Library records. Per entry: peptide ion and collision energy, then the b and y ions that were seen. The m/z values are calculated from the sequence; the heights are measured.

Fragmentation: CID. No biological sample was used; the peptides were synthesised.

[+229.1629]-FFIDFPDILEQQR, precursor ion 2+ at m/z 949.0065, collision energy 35
[
• peak 377.239 / 0.12 [b1]
• peak 431.236 / 0.08 [y3]
• peak 451.241 / 0.01 [y7(2+)]
• peak 524.307 / 0.18 [b2]
• peak 560.279 / 0.06 [y4]
• peak 637.391 / 0.14 [b3]
• peak 673.363 / 0.02 [y5]
• peak 752.418 / 1.00 [b4]
• peak 760.891 / 0.01 [y12(2+)]
• peak 786.447 / 0.40 [y6]
• peak 899.486 / 0.29 [b5]
• peak 901.474 / 0.11 [y7]
• peak 996.539 / 0.02 [b6]
• peak 998.527 / 0.22 [y8]
• peak 1111.566 / 0.25 [b7]
• peak 1145.595 / 0.77 [y9]
• peak 1224.650 / 0.08 [b8]
• peak 1260.622 / 0.16 [y10]
• peak 1337.734 / 0.04 [b9]
• peak 1373.706 / 0.11 [y11]
• peak 1466.777 / 0.07 [b10]
• peak 1520.774 / 0.12 [y12]
• peak 1594.835 / 0.02 [b11]
• peak 1722.894 / 0.02 [b12]
]

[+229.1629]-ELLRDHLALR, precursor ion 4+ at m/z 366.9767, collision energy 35
[
• peak 175.119 / 0.02 [y1]
• peak 236.666 / 0.13 [y4(2+)]
• peak 288.203 / 0.14 [y2]
• peak 305.195 / 0.03 [y5(2+)]
• peak 331.870 / 0.14 [y8(3+)]
• peak 359.240 / 0.34 [y3]
• peak 393.235 / 0.04 [b8(3+)]
• peak 428.758 / 0.09 [b5(2+)]
• peak 472.297 / 0.07 [b2]
• peak 497.301 / 1.00 [y8(2+)]
• peak 553.830 / 0.02 [b7(2+)]
]

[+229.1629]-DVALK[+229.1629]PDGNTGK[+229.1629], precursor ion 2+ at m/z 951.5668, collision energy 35
[
• peak 345.197 / 0.10 [b1]
• peak 376.276 / 0.04 [y1]
• peak 433.297 / 0.06 [y2]
• peak 444.266 / 0.09 [b2]
• peak 515.303 / 0.16 [b3]
• peak 534.345 / 0.06 [y3]
• peak 599.366 / 0.14 [b7(2+)]
• peak 628.387 / 0.14 [b4]
• peak 637.877 / 0.05 [y8(2+)]
• peak 648.388 / 0.02 [y4]
• peak 684.898 / 0.02 [b9(2+)]
• peak 694.419 / 0.05 [y9(2+)]
• peak 705.409 / 1.00 [y5]
• peak 729.938 / 0.09 [y10(2+)]
• peak 763.933 / 0.02 [b11(2+)]
• peak 779.472 / 0.94 [y11(2+)]
• peak 820.436 / 0.04 [y6]
• peak 917.489 / 0.97 [y7]
• peak 985.645 / 0.73 [b5]
• peak 1197.724 / 0.72 [b7]
• peak 1274.747 / 0.13 [y8]
• peak 1368.789 / 0.03 [b9]
• peak 1387.831 / 0.06 [y9]
• peak 1458.868 / 0.07 [y10]
• peak 1469.836 / 0.01 [b10]
• peak 1526.858 / 0.02 [b11]
• peak 1557.937 / 0.04 [y11]
]

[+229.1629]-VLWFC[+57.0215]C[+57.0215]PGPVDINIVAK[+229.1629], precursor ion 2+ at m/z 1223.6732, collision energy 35
[
• peak 376.276 / 0.14 [y1]
• peak 442.323 / 0.21 [b2]
• peak 447.313 / 0.17 [y2]
• peak 546.381 / 0.19 [y3]
• peak 627.885 / 0.03 [y10(2+)]
• peak 628.402 / 0.27 [b3]
• peak 659.465 / 0.09 [y4]
• peak 676.411 / 0.04 [y11(2+)]
• peak 756.426 / 0.05 [y12(2+)]
• peak 773.508 / 0.20 [y5]
• peak 775.470 / 0.26 [b4]
• peak 886.592 / 0.54 [y6]
• peak 909.976 / 0.02 [y14(2+)]
• peak 935.501 / 0.29 [b5]
• peak 1001.619 / 0.18 [y7]
• peak 1003.016 / 0.15 [y15(2+)]
• peak 1059.557 / 0.05 [y16(2+)]
• peak 1095.532 / 0.61 [b6]
• peak 1100.688 / 0.01 [y8]
• peak 1192.584 / 0.23 [b7]
• peak 1197.740 / 0.23 [y9]
• peak 1249.606 / 0.13 [b8]
• peak 1254.762 / 0.14 [y10]
• peak 1346.659 / 0.01 [b9]
• peak 1351.815 / 1.00 [y11]
• peak 1445.727 / 0.14 [b10]
• peak 1511.845 / 0.15 [y12]
• peak 1560.754 / 0.37 [b11]
• peak 1671.876 / 0.21 [y13]
• peak 1673.838 / 0.18 [b12]
• peak 1787.881 / 0.04 [b13]
• peak 1818.944 / 0.16 [y14]
• peak 1900.965 / 0.06 [b14]
• peak 2000.034 / 0.04 [b15]
]

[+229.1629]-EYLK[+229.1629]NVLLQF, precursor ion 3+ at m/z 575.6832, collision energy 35
[
• peak 166.086 / 0.03 [y1]
• peak 294.145 / 0.19 [y2]
• peak 359.213 / 0.01 [b1]
• peak 407.229 / 0.14 [y3]
• peak 496.813 / 0.10 [b4(2+)]
• peak 520.313 / 0.29 [y4]
• peak 522.276 / 0.01 [b2]
• peak 545.845 / 0.01 [y7(2+)]
• peak 553.834 / 0.17 [b5(2+)]
• peak 603.368 / 0.69 [b6(2+)]
• peak 619.381 / 0.01 [y5]
• peak 659.910 / 0.87 [b7(2+)]
• peak 683.918 / 0.03 [y9(2+)]
• peak 716.452 / 0.96 [b8(2+)]
• peak 733.424 / 0.03 [y6]
• peak 780.482 / 1.00 [b9(2+)]
]

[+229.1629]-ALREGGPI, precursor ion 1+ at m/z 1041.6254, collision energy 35
[
• peak 301.207 / 0.13 [b1]
• peak 414.291 / 0.56 [b2]
• peak 472.240 / 0.02 [y5]
• peak 570.393 / 1.00 [b3]
• peak 628.341 / 0.30 [y6]
• peak 699.435 / 0.93 [b4]
• peak 741.425 / 0.31 [y7]
• peak 756.457 / 0.44 [b5]
• peak 813.478 / 0.69 [b6]
• peak 910.531 / 0.67 [b7]
]

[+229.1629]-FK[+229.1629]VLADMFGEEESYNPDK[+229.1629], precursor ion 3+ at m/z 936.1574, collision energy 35
[
• peak 294.681 / 0.01 [y3(2+)]
• peak 367.752 / 0.02 [b2(2+)]
• peak 376.276 / 0.36 [y1]
• peak 377.239 / 0.10 [b1]
• peak 417.286 / 0.04 [b3(2+)]
• peak 433.234 / 0.02 [y5(2+)]
• peak 473.828 / 0.07 [b4(2+)]
• peak 491.303 / 0.06 [y2]
• peak 509.347 / 0.04 [b5(2+)]
• peak 566.860 / 0.74 [b6(2+)]
• peak 588.355 / 0.61 [y3]
• peak 605.793 / 0.01 [y8(2+)]
• peak 632.380 / 0.24 [b7(2+)]
• peak 670.314 / 0.01 [y9(2+)]
• peak 702.398 / 0.35 [y4]
• peak 705.915 / 0.15 [b8(2+)]
• peak 734.497 / 0.21 [b2]
• peak 772.359 / 0.11 [y11(2+)]
• peak 798.947 / 0.44 [b10(2+)]
• peak 833.565 / 0.07 [b3]
• peak 837.880 / 0.02 [y12(2+)]
• peak 863.468 / 0.52 [b11(2+)]
• peak 865.462 / 0.24 [y5]
• peak 895.393 / 0.04 [y13(2+)]
• peak 927.989 / 0.05 [b12(2+)]
• peak 946.649 / 0.04 [b4]
• peak 952.494 / 0.19 [y6]
• peak 971.505 / 0.40 [b13(2+)]
• peak 1017.686 / 0.05 [b5]
• peak 1036.988 / 0.02 [y16(2+)]
• peak 1053.037 / 0.21 [b14(2+)]
• peak 1081.536 / 0.11 [y7]
• peak 1110.058 / 1.00 [b15(2+)]
• peak 1132.713 / 0.13 [b6]
• peak 1158.585 / 0.06 [b16(2+)]
• peak 1210.579 / 0.07 [y8]
• peak 1215.617 / 0.05 [y17(2+)]
• peak 1263.754 / 0.07 [b7]
• peak 1339.621 / 0.02 [y9]
• peak 1396.643 / 0.05 [y10]
• peak 1410.822 / 0.05 [b8]
• peak 1467.843 / 0.02 [b9]
• peak 1543.711 / 0.02 [y11]
• peak 1596.886 / 0.02 [b10]
• peak 1674.752 / 0.03 [y12]
]

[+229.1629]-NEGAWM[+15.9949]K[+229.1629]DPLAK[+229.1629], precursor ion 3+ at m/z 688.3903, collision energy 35
[
• peak 344.213 / 0.02 [b1]
• peak 376.276 / 0.05 [y1]
• peak 447.313 / 0.06 [y2]
• peak 473.256 / 0.07 [b2]
• peak 560.397 / 0.01 [y3]
• peak 565.371 / 0.02 [y6(2+)]
• peak 601.314 / 0.04 [b4]
• peak 638.889 / 0.01 [y7(2+)]
• peak 646.347 / 0.05 [b7(2+)]
• peak 657.450 / 1.00 [y4]
• peak 703.861 / 0.92 [b8(2+)]
• peak 731.928 / 0.02 [y8(2+)]
• peak 772.477 / 0.02 [y5]
• peak 787.394 / 0.04 [b5]
• peak 795.958 / 0.08 [y10(2+)]
• peak 808.929 / 0.02 [b10(2+)]
• peak 844.448 / 0.04 [b11(2+)]
• peak 860.479 / 0.01 [y11(2+)]
• peak 934.429 / 0.01 [b6]
]

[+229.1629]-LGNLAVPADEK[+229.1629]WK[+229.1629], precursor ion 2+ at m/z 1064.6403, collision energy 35
[
• peak 343.254 / 0.04 [b1]
• peak 376.276 / 0.05 [y1]
• peak 400.276 / 0.02 [b2]
• peak 514.319 / 0.10 [b3]
• peak 562.355 / 0.04 [y2]
• peak 627.403 / 0.13 [b4]
• peak 666.390 / 0.05 [y7(2+)]
• peak 698.440 / 0.51 [b5]
• peak 715.924 / 0.02 [y8(2+)]
• peak 751.443 / 0.01 [y9(2+)]
• peak 783.966 / 0.01 [b11(2+)]
• peak 797.508 / 0.63 [b6]
• peak 807.985 / 0.01 [y10(2+)]
• peak 877.006 / 0.08 [b12(2+)]
• peak 893.517 / 0.04 [y12(2+)]
• peak 894.561 / 0.02 [b7]
• peak 919.613 / 0.10 [y3]
• peak 965.598 / 0.03 [b8]
• peak 1048.656 / 0.29 [y4]
• peak 1080.625 / 0.19 [b9]
• peak 1163.682 / 0.03 [y5]
• peak 1209.668 / 0.06 [b10]
• peak 1234.720 / 0.03 [y6]
• peak 1331.772 / 1.00 [y7]
• peak 1430.841 / 0.15 [y8]
• peak 1501.878 / 0.12 [y9]
• peak 1566.926 / 0.02 [b11]
• peak 1614.962 / 0.04 [y10]
• peak 1729.005 / 0.01 [y11]
• peak 1753.005 / 0.04 [b12]
• peak 1786.026 / 0.05 [y12]
]

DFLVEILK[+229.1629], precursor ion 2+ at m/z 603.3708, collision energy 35
[
• peak 263.103 / 0.02 [b2]
• peak 376.187 / 1.00 [b3]
• peak 472.323 / 0.08 [y6(2+)]
• peak 475.255 / 0.24 [b4]
• peak 489.360 / 0.52 [y2]
• peak 545.857 / 0.04 [y7(2+)]
• peak 717.382 / 0.49 [b6]
• peak 731.486 / 0.31 [y4]
• peak 830.555 / 0.74 [y5]
• peak 943.639 / 0.02 [y6]
]

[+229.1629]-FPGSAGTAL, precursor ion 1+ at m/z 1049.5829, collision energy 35
[
• peak 377.239 / 0.19 [b1]
• peak 474.291 / 0.01 [b2]
• peak 531.313 / 0.05 [b3]
• peak 618.345 / 0.15 [b4]
• peak 673.352 / 1.00 [y8]
• peak 689.382 / 0.22 [b5]
• peak 746.403 / 0.12 [b6]
• peak 847.451 / 0.37 [b7]
• peak 918.488 / 0.51 [b8]
]

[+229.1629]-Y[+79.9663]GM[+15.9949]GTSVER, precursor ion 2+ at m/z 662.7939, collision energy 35
[
• peak 245.635 / 0.02 [y4(2+)]
• peak 304.162 / 0.23 [y2]
• peak 403.230 / 0.25 [y3]
• peak 426.698 / 0.03 [y8(2+)]
• peak 473.200 / 0.26 [b1]
• peak 490.262 / 0.28 [y4]
• peak 530.221 / 0.11 [b2]
• peak 591.310 / 1.00 [y5]
• peak 648.331 / 0.43 [y6]
• peak 677.257 / 0.16 [b3]
• peak 734.278 / 0.09 [b4]
• peak 795.367 / 0.05 [y7]
• peak 835.326 / 0.11 [b5]
• peak 852.388 / 0.09 [y8]
• peak 922.358 / 0.06 [b6]
• peak 1021.426 / 0.11 [b7]
• peak 1150.469 / 0.59 [b8]
]

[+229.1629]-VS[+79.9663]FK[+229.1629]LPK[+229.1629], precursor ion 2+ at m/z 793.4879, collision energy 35
[
• peak 329.239 / 0.16 [b1]
• peak 376.276 / 0.92 [y1]
• peak 472.339 / 0.11 [y4(2+)]
• peak 473.328 / 1.00 [y2]
• peak 496.237 / 0.09 [b2]
• peak 500.785 / 0.04 [b4(2+)]
• peak 545.873 / 0.28 [y5(2+)]
• peak 557.327 / 0.03 [b5(2+)]
• peak 586.413 / 0.26 [y3]
• peak 605.854 / 0.59 [b6(2+)]
• peak 629.372 / 0.17 [y6(2+)]
• peak 643.305 / 0.08 [b3]
• peak 943.670 / 0.17 [y4]
• peak 1000.563 / 0.16 [b4]
• peak 1090.739 / 0.33 [y5]
• peak 1113.647 / 0.54 [b5]
• peak 1210.700 / 0.16 [b6]
• peak 1257.737 / 0.04 [y6]
]

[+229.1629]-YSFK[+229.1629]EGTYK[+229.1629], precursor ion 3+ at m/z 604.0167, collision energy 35
[
• peak 376.276 / 0.06 [y1]
• peak 393.234 / 0.07 [b1]
• peak 480.266 / 0.03 [b2]
• peak 492.800 / 0.10 [b4(2+)]
• peak 539.339 / 0.07 [y2]
• peak 557.321 / 0.33 [b5(2+)]
• peak 585.832 / 0.08 [b6(2+)]
• peak 592.358 / 0.06 [y6(2+)]
• peak 627.334 / 0.02 [b3]
• peak 636.355 / 0.06 [b7(2+)]
• peak 640.387 / 0.03 [y3]
• peak 665.892 / 0.09 [y7(2+)]
• peak 697.408 / 0.18 [y4]
• peak 709.408 / 0.30 [y8(2+)]
• peak 717.887 / 0.04 [b8(2+)]
• peak 826.451 / 1.00 [y5]
]